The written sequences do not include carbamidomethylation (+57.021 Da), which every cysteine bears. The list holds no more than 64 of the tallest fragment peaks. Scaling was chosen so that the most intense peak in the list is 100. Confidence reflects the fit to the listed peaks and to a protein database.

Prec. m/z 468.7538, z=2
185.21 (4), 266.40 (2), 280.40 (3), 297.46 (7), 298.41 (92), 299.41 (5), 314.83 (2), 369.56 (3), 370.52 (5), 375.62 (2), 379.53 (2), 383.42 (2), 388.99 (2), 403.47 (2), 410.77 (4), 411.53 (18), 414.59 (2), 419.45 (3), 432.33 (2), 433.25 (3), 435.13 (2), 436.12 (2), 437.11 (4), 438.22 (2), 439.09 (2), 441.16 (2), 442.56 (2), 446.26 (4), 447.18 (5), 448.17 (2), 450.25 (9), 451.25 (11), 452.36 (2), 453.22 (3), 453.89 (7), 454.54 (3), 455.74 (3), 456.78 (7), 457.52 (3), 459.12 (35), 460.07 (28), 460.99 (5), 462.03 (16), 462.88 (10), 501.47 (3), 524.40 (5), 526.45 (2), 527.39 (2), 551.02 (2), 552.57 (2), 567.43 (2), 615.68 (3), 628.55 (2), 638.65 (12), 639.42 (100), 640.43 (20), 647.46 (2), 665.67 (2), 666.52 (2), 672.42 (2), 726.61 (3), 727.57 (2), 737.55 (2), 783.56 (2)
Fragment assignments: 185.21 y1 +R(+10); 298.41 y2 +L; 524.40 b4; 639.42 b5 +D; 280.40 y2-H2O; 383.42 a3; 411.53 y6++ or b3; 640.43 b5 isotope
Match: DR(+10)ELDLR(+10), 0.80 or none of these, 0.20
Precursor neutral mass: 935.493 Da

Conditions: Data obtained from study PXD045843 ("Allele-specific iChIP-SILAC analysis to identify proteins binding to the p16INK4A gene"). The sample under study is from Homo sapiens. Insertional ChIP (iChIP) was used to identify proteins binding to the p16INK4A gene in the human colon cancer cell line HCT116. A LexA-binding element was knocked into the p16INK4A promoter, a 3xFLAG-tagged LexA DNA-binding domain was expressed, and heavy and light SILAC-labelled cells were mixed, immunoprecipitated with anti-FLAG and analysed by LC-MS/MS. Conditions of this sample: strain: HCT116; material: cells; treatment: anti-FLAG immunoprecipitation (iChIP of p16INK4A locus). Cleaved with trypsin. The instrument in this experiment was LTQ Orbitrap Velos; ions were fragmented by CID. Expect fragment mass errors of up to 0.5 m/z.